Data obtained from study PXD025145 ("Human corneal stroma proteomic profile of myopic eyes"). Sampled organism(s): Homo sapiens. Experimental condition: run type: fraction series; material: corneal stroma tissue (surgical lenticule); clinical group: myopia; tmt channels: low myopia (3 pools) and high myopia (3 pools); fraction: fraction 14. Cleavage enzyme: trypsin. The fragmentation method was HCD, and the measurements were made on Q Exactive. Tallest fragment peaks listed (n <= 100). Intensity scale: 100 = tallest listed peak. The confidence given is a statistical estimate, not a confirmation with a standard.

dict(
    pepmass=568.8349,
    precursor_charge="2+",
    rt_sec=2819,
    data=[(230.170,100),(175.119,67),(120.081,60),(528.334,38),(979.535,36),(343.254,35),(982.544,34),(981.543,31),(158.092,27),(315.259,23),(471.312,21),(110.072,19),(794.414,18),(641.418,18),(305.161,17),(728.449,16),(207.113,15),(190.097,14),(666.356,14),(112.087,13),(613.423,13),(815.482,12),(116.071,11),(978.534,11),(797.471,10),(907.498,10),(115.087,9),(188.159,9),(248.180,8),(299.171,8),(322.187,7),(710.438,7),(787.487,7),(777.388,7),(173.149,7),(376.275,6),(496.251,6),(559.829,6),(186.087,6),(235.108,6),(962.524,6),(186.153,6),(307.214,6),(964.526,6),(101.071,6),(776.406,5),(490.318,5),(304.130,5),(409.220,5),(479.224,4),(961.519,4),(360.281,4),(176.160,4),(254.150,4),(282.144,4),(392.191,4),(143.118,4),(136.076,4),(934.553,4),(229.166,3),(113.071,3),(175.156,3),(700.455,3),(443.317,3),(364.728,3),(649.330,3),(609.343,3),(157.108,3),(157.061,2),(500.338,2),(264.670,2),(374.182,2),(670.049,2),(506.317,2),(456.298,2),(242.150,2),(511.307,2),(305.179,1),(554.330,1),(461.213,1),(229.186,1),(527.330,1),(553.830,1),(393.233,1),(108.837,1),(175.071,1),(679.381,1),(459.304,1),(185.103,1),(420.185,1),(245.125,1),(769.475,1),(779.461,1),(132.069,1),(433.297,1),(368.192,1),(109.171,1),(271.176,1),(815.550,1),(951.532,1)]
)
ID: [TMT6plex]-LQGISSFR (prob. 0.99)
PTMs: a TMT 6/10/11-plex tag on the N-terminus
Elemental formula: C48[13C]4H86N13[15N]O14
Protein match: Collagen alpha-2(VI) chain (COL6A2, P12110)
Protein positions: 122-129
Observed mass: 1135.655 Da
Specificity: one end was not made by the enzyme
Annotated peaks: imm. Q at 101.071; imm. R-NH3 at 112.087; imm. F at 120.081; internal-SS-H2O at 157.061; y1-H2O at 157.108; y1-NH3 at 158.092; internal-SS at 175.071; y1 at 175.119; internal-QG at 186.087; internal-SF-CO at 207.113; tag ion at 230.170; internal-SF at 235.108; internal-QGI at 299.171; y2-NH3 at 305.161; a1 at 315.259; y2 at 322.187; b1 at 343.254; y3-NH3 at 392.191; y3 at 409.220; a2 at 443.317; b2 at 471.312; y4-NH3 at 479.224; y4 at 496.251; a3 at 500.338; b3-NH3 at 511.307; b3 at 528.334; prec-H2O++ at 559.829; a4 at 613.423; b4 at 641.418; y6-NH3 at 649.330; y6 at 666.356; a5 at 700.455; b5-H2O at 710.438; b5 at 728.449; y7-H2O at 776.406; y7-NH3 at 777.388; a6 at 787.487; y7 at 794.414; b6-H2O at 797.471; b6 at 815.482